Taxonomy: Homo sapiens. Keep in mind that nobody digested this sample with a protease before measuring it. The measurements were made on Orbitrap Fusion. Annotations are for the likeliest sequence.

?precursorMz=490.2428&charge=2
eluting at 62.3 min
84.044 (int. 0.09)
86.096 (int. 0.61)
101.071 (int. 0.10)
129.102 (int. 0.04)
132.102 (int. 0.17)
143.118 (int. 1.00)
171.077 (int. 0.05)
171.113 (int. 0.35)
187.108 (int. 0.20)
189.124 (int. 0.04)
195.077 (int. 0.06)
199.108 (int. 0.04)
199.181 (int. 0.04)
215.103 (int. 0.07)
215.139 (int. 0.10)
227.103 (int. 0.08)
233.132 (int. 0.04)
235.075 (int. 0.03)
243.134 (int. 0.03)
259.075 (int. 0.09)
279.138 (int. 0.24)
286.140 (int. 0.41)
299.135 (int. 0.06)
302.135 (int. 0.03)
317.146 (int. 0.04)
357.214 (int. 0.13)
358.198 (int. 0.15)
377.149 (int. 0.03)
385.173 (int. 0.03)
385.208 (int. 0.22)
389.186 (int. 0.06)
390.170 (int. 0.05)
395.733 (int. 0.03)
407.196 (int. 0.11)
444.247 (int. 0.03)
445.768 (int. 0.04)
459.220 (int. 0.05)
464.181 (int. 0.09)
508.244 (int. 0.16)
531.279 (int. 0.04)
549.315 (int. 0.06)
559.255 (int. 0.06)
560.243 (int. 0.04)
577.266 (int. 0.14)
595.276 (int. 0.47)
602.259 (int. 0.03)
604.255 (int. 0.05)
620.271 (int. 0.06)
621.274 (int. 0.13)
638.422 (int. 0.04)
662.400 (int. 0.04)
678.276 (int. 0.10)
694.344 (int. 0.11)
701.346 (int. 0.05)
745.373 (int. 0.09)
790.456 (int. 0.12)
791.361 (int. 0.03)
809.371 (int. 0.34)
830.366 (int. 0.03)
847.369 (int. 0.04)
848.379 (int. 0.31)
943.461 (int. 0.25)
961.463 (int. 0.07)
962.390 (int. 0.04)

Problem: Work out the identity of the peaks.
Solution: 84.044 [imm(Q-NH3)], 86.096 [imm(L/I)], 101.071 [imm(Q)], 132.102 [y1], 143.118 [a2], 171.113 [b2], 187.108 [VS internal], 215.103 [DV internal], 215.139 [y2-CH4SO], 279.138 [y2], 286.140 [b3], 299.135 [STQ-H2O internal], 302.135 [DVS internal], 317.146 [STQ internal], 357.214 [a4], 377.149 [TQM[+15.9949] internal], 385.208 [b4], 389.186 [y3-H2O], 390.170 [y3-NH3], 407.196 [y3], 444.247 [y4-CH4SO], 464.181 [STQM[+15.9949] internal], 508.244 [y4], 531.279 [y5-CH4SO], 577.266 [y5-H2O], 595.276 [y5], 694.344 [y6], 701.346 [b7], 745.373 [y7-CH4SO], 791.361 [y7-H2O], 809.371 [y7], 830.366 [b8-H2O], 848.379 [b8]

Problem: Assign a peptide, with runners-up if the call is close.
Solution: GIDVSTQM[+15.9949]L - 99%

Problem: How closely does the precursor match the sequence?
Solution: A theoretical m/z of 490.2419 puts the error at +1.9 ppm.

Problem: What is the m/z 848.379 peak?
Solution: The peak at m/z 848.379 is the ion b8, which here means the first 8 residues (GIDVSTQM), charge 1+.

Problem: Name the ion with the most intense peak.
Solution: That peak, m/z 143.118, is a2: the first 2 residues (GI), charge 1+, minus CO.